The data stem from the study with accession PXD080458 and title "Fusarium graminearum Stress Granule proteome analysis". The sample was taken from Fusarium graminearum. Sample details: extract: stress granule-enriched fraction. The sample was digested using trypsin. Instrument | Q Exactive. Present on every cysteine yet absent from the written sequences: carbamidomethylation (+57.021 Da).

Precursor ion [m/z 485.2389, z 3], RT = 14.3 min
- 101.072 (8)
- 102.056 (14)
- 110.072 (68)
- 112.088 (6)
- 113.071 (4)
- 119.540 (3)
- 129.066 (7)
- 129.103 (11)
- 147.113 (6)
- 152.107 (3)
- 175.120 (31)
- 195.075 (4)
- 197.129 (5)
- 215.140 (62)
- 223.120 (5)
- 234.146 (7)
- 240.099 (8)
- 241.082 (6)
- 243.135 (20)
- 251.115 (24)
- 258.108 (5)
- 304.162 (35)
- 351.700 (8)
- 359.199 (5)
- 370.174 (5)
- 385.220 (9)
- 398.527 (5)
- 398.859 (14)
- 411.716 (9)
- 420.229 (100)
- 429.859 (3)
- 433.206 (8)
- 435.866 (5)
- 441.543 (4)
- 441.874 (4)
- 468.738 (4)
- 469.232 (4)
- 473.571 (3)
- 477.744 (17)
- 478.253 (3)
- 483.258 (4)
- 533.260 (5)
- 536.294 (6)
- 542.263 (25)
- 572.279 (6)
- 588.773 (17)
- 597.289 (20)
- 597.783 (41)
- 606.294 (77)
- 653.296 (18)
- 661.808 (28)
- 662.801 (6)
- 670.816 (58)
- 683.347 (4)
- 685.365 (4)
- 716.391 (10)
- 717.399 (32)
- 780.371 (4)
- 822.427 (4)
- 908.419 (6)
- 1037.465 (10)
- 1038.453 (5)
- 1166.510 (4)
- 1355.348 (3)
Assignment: LEQEDHLREER
Probability: 99%
Lower-ranked matches: none
Molecular formula: C59H96N20O23
Precursor mass error: -0.6 ppm
Explained intensity: 72%
Backbone bonds with an ion: 9 of 10
Protein: KAP NTPase domain-containing protein (FUG_LOCUS511582, A0A2H3FCZ3)
Residues: 226-236
Observed mass: 1452.695 Da
Labelled peaks: y1 (175.12) | y2 (304.16) | y3 (433.21) | y5++ (351.70) | y6++ (420.23) | y7++ (477.74) | y8++ (542.26) | y9++ (606.29) | y10++ (670.82) | b2 (243.14) | y4-NH3 (572.28) | y5-NH3 (685.37) | y6-NH3 (822.43) | y6-NH3++ (411.72) | y7-H2O++ (468.74) | y7-NH3++ (469.23) | y8-H2O++ (533.26) | y9-H2O++ (597.29) | y9-NH3++ (597.78) | y10-H2O++ (661.81) | a2 (215.14) | EQ-H2O internal (240.10) | EQ internal (258.11) | HLRE internal (536.29) | immonium Q (101.07) | immonium E (102.06) | immonium H (110.07) | immonium R-NH3 (112.09)